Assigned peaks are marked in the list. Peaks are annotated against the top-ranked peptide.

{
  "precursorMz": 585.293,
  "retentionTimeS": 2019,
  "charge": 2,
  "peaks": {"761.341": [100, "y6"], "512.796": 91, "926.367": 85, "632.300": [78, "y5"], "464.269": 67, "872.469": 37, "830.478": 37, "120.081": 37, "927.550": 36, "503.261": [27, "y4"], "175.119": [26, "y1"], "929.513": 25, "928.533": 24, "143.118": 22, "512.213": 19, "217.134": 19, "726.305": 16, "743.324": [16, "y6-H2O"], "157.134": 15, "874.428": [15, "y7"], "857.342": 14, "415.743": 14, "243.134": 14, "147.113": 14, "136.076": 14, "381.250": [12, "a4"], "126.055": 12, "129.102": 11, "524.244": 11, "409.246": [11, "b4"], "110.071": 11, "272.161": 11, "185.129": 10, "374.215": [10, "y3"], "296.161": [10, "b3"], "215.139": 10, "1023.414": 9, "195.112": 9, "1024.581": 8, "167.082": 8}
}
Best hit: (pyro)-QLALEEEQAR (0.99)
Theoretical neutral mass: 1168.5724 Da; Bonds covered: 6 of 9; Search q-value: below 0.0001

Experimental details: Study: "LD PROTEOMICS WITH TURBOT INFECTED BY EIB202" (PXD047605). The sample comes from Scophthalmus maximus. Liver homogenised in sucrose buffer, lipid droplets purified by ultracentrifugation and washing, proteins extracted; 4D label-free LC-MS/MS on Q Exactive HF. Conditions of this sample: material: liver lipid droplets; time: 48 hours post-injection; treatment: PBS injection (control). Protein cleavage by trypsin. Instrument = Q Exactive HF; fragmentation = HCD.